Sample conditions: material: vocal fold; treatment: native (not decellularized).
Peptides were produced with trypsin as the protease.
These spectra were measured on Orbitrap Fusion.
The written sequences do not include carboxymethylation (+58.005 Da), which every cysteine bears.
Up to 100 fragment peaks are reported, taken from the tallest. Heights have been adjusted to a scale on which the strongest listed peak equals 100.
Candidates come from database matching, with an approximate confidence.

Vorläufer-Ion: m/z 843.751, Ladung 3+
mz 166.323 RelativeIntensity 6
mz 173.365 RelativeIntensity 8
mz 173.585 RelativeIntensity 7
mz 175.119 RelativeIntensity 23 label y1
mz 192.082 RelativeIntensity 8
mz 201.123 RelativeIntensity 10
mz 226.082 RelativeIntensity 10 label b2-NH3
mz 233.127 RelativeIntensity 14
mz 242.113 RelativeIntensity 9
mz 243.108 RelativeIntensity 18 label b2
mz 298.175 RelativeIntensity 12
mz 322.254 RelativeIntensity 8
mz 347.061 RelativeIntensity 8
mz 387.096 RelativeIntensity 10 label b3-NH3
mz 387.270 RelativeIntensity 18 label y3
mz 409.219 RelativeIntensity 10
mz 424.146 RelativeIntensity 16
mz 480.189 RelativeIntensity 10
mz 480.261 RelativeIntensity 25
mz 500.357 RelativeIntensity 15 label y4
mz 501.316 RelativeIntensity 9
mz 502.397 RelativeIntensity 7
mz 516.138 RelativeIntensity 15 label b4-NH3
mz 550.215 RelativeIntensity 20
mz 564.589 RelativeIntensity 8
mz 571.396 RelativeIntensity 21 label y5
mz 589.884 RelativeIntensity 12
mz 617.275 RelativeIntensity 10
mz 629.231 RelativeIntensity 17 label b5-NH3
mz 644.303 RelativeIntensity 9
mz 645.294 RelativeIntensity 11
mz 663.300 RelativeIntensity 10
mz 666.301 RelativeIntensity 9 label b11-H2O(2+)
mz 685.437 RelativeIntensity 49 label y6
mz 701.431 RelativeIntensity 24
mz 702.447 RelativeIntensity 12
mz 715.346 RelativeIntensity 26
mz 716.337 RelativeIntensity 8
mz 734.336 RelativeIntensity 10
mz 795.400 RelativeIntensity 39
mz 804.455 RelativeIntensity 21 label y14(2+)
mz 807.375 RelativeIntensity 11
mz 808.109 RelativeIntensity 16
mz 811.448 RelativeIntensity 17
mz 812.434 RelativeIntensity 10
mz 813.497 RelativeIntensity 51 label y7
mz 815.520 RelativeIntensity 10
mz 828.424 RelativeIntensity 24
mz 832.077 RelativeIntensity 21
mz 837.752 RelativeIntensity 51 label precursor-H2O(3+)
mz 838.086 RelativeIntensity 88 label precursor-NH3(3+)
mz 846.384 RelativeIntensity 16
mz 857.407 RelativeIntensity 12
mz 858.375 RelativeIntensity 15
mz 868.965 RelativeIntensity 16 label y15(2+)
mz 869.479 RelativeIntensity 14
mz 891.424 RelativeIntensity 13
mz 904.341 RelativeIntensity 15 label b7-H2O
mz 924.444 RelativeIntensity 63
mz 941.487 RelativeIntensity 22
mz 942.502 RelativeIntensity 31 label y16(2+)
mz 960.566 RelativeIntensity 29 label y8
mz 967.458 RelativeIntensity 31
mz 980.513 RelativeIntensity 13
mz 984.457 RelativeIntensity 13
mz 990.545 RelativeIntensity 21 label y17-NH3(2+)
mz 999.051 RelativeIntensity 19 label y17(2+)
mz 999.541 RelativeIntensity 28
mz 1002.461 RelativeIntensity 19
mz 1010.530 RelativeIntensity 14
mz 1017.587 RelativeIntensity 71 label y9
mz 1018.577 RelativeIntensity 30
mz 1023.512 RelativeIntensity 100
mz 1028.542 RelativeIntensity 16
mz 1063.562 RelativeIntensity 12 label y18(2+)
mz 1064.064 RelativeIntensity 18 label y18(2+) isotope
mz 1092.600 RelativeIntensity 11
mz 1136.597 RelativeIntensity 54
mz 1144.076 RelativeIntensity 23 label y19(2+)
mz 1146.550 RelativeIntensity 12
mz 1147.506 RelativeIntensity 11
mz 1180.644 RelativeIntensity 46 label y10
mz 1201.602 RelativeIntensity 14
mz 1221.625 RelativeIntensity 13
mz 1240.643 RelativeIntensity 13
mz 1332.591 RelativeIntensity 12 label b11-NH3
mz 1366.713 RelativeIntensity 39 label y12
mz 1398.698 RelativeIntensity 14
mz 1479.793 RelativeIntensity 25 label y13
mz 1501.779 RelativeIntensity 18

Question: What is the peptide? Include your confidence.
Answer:
1) QNCELFEKLGEYGFQNALIVR | 99%

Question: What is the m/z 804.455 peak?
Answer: The peak at m/z 804.455 is the ion y14(2+), which here means the last 14 residues (KLGEYGFQNALIVR), charge 2+.

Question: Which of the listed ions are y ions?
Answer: y1, y3, y4, y5, y6, y7, y8, y9, y10, y12, y13, y14, y15, y16, y17, y18 and y19.

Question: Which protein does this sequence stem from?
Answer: Albumin (ALB, P08835), residues 413 to 433; it is shared, with other genes numbering 25.

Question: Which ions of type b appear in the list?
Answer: b2.